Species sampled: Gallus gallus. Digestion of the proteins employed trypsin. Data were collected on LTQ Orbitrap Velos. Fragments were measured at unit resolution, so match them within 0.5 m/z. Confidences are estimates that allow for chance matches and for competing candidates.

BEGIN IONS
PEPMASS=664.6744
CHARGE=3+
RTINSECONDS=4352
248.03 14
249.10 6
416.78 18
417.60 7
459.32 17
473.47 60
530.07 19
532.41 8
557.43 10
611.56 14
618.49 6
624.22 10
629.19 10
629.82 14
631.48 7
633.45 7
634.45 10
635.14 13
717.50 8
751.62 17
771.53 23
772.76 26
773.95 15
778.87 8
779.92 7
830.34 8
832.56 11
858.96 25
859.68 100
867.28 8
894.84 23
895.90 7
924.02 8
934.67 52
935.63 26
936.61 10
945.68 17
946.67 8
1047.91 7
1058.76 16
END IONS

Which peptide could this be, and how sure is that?
(cam)-FAGDNRNLIYITC(cam)HLK (prob. 85%)

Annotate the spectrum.
416.78 b7(2+), 473.47 b8(2+), 530.07 b9(2+), 557.43 y4, 611.56 b10(2+), 629.19 y10-H2O(2+), 771.53 y6, 832.56 b7, 867.28 b14(2+), 894.84 y15(2+), 934.67 y7, 935.63 y7 M+1, 945.68 b8, 946.67 b8 M+1, 1047.91 y8, 1058.76 b9

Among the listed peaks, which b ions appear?
b7, b8, b9, b10 and b14.